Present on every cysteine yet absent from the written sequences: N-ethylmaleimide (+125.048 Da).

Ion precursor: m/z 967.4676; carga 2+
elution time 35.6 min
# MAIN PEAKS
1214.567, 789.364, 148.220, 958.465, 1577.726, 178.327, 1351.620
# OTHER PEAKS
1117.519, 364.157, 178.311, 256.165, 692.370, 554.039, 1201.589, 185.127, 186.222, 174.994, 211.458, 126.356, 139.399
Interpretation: IAATPEHPYGTTAGGYAEK (prob. 90%)
PTMs: none
Molecular formula: C86H128N22O29
Precursor neutral mass: 1932.921 Da
Specificity: one end was not made by the enzyme
Ion assignments:
185.127 → b2
256.165 → b3
789.364 → y15^2
958.465 → parent-H2O^2
1117.519 → y11
1214.567 → y12
1351.620 → y13
1577.726 → y15

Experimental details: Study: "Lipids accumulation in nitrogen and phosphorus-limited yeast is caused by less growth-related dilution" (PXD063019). Species in the dataset: Yarrowia lipolytica and Rhodotorula toruloides. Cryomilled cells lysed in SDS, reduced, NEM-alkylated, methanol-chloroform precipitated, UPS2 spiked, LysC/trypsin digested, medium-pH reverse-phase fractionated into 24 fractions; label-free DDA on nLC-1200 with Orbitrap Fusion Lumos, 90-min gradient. Sample details: strain: IFO0880; material: cells; method: label-free data-dependent acquisition, Orbitrap Fusion Lumos. Proteolytic enzyme: trypsin. Peptides were fragmented with HCD.